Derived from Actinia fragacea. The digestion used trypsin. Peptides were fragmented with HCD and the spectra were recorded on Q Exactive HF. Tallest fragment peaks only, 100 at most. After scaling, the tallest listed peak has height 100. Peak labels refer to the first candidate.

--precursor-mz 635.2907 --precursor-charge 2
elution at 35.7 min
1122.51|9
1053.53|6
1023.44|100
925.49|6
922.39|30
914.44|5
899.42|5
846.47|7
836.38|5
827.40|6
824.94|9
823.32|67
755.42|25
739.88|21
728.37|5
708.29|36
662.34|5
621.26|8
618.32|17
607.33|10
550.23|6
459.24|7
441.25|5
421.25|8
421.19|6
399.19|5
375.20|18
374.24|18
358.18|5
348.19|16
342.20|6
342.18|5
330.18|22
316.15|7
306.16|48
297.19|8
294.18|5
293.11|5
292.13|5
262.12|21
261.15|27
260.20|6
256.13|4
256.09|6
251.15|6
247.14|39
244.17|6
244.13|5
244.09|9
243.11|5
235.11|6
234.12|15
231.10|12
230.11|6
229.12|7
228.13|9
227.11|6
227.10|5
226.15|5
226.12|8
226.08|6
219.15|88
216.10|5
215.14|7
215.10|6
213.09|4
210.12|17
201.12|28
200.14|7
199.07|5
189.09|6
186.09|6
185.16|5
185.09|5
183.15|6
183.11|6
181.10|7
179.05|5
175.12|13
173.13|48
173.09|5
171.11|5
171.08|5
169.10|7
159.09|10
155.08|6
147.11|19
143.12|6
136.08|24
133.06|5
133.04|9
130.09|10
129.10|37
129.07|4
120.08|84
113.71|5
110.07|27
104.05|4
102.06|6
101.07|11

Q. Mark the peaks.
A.
- y(1), 175.12
- y(2), 306.16
- y(3), 421.19
- y(4), 550.23
- y(5), 621.26
- y(6), 708.29
- y(7), 823.32
- y(8), 922.39
- y(9), 1023.44
- y(10), 1122.51
- b(2), 247.14
- b(3), 348.19
- b(3)-18, 330.18
- a(2), 219.15
- VT-28 internal, 173.13
- VT-18 internal, 183.11
- VT internal, 201.12
- VD internal, 215.10
- TVD internal, 316.15
- immonium E, 102.06
- immonium M, 104.05
- immonium F, 120.08

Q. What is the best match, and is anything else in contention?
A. FVTVDSAEDMR, very strong

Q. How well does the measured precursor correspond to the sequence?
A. By calculation the m/z is 635.2926, which means an error of -3.0 ppm.

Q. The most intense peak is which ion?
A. At m/z 1023.44 the ion is y(9), which denotes the last 9 residues (TVDSAEDMR), charge 1+.

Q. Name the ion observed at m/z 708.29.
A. Peak at m/z 708.29, assigned y(6): the last 6 residues (SAEDMR), charge 1+.

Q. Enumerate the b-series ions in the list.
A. b2 and b3.